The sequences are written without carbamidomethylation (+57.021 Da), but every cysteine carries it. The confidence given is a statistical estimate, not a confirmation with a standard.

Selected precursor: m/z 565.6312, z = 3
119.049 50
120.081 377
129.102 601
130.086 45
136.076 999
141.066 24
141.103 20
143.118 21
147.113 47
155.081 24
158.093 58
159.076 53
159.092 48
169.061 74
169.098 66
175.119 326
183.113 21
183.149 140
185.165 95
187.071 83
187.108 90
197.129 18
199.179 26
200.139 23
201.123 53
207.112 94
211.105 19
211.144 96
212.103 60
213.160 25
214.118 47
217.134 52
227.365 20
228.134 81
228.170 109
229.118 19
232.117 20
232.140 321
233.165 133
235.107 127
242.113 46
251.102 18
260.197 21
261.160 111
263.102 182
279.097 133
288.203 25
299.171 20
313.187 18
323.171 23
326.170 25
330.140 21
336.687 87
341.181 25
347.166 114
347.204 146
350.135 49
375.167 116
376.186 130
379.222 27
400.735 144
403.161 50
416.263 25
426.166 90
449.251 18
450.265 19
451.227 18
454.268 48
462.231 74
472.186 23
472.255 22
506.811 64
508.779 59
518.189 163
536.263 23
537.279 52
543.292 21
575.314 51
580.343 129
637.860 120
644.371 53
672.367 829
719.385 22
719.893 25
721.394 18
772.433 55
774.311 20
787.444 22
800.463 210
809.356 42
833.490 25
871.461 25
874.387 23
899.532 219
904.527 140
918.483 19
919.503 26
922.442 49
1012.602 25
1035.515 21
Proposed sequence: EGAYDFIVKPLDTAR
Confidence in the match: confident, 99%
Next best: none close
Error: +2.5 ppm; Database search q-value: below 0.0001; Source protein: Sigma-54 dependent DNA-binding reponse regulator Nla6 (nla6, Q1D552); Protein positions: 96-110; Taxon: Myxococcus xanthus; Order taken from the database: E1-G2, T13-A14
Explained peaks: [(136.08, "Y immonium"), (672.37, "y6+"), (120.08, "F immonium"), (175.12, "y1+"), (899.53, "y8+"), (800.46, "y7+"), (263.10, "int(DF)"), (518.19, "b5-H2O+"), (347.20, "y3+"), (400.74, "y7++"), (183.15, "int(PL-CO)"), (233.17, "int(FI-CO)"), (279.10, "int(YD)"), (376.19, "int(DFI)"), (580.34, "y10++"), (235.11, "int(AY)"), (637.86, "y11++"), (261.16, "int(FI)"), (228.17, "int(VK)"), (211.14, "int(PL)"), (185.17, "int(IV-CO)"), (207.11, "int(AY-CO)"), (426.17, "int(YDF)"), (336.69, "y6++"), (187.07, "b2+"), (462.23, "y4+"), (169.06, "b2-H2O+"), (506.81, "y9++"), (158.09, "y1-NH3+"), (159.08, "a2+"), (201.12, "int(LD-CO)"), (575.31, "y5+"), (403.16, "b4-H2O+"), (350.14, "int(AYD)"), (454.27, "int(KPLD)"), (719.89, "y12++ isotope"), (326.17, "int(PLD)"), (213.16, "int(IV)"), (719.39, "y12++"), (450.27, "y8++"), (229.12, "int(LD)"), (251.10, "int(YD-CO)")]

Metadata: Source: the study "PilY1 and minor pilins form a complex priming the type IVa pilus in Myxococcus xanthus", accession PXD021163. The sample originates from Myxococcus xanthus DK 1622. Conditions of this sample: strain: DK1622 derivative. Enzymatic digestion was performed using trypsin. Acquisition instrument: Q Exactive.